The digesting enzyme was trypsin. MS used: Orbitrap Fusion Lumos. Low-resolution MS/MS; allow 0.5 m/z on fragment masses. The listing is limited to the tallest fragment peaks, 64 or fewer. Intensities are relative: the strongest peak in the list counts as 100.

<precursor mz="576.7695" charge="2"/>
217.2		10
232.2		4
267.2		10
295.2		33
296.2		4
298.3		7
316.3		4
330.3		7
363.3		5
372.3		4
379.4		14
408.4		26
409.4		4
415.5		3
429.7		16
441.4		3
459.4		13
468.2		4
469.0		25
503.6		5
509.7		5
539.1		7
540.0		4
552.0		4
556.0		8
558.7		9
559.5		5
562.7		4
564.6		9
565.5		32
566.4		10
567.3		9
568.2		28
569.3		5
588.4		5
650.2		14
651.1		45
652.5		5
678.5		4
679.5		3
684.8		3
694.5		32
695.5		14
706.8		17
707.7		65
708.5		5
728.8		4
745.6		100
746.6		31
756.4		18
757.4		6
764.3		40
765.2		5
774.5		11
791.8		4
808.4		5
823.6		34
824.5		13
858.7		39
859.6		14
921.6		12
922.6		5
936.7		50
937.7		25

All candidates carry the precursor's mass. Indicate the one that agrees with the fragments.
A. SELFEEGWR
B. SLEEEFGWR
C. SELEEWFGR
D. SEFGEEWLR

Answer: C
Per candidate, the matched b and y ions number 5 for A, 6 for B, 13 for C and 4 for D.

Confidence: 99%
What each peak is: 936.7 (y_7), 823.6 (y_6), 565.5 (y_4), 694.5 (y_5), 568.2 (parent-H2O 2+), 469.0 (y_7 2+), 937.7 (y_7 isotope), 756.4 (b_6-H2O), 695.5 (y_5 isotope), 379.4 (y_3), 824.5 (y_6 isotope), 459.4 (b_4), 921.6 (b_7), 774.5 (b_6), 566.4 (y_4 isotope), 217.2 (b_2), 330.3 (b_3), 757.4 (b_6-H2O isotope), 588.4 (b_5), 922.6 (b_7 isotope), 232.2 (y_2), 441.4 (b_4-H2O)